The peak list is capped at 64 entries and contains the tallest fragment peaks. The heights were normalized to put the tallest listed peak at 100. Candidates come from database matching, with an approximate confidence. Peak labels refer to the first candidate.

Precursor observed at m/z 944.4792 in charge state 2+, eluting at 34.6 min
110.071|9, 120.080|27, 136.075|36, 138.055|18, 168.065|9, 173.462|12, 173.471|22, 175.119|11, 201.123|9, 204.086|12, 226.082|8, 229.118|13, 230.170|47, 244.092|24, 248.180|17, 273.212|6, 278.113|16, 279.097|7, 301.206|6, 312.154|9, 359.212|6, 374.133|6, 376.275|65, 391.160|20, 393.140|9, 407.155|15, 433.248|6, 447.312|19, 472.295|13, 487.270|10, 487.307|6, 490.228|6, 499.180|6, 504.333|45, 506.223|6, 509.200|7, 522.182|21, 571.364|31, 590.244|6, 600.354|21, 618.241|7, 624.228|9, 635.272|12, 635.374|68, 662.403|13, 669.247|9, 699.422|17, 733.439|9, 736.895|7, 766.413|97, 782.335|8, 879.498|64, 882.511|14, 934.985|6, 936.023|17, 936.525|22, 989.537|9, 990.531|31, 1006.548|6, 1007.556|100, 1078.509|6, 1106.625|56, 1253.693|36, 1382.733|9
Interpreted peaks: {"120.080": "F immonium", "136.075": "Y immonium", "201.123": "a2", "226.082": "int. NE-H2O", "229.118": "b2", "230.170": "intact tag", "244.092": "int. NE", "278.113": "int. YN", "279.097": "int. DY", "376.275": "y1", "391.160": "int. NEF", "393.140": "int. DYN", "407.155": "int. YNE", "487.307": "y2-NH3", "490.228": "int. NEFV", "504.333": "y2", "506.223": "b4", "522.182": "int. DYNE", "618.241": "b5-NH3", "635.272": "b5", "635.374": "y3", "766.413": "y4", "782.335": "b6", "879.498": "y5", "990.531": "y6-NH3", "1007.556": "y6", "1106.625": "y7", "1253.693": "y8", "1382.733": "y9"}
What it could be: {"IDYNEFVQLMMQK[TMT6plex]": 0.99}
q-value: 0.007
Precursor neutral mass: 1886.944 Da
Order taken from the database: I1-D2, Y3-N4

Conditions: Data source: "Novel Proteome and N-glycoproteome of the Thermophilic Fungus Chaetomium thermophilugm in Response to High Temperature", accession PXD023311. The material is from Thermochaetoides thermophila. Enzyme used for proteolysis: trypsin. MS instrument: Q Exactive Plus | fragmentation: HCD.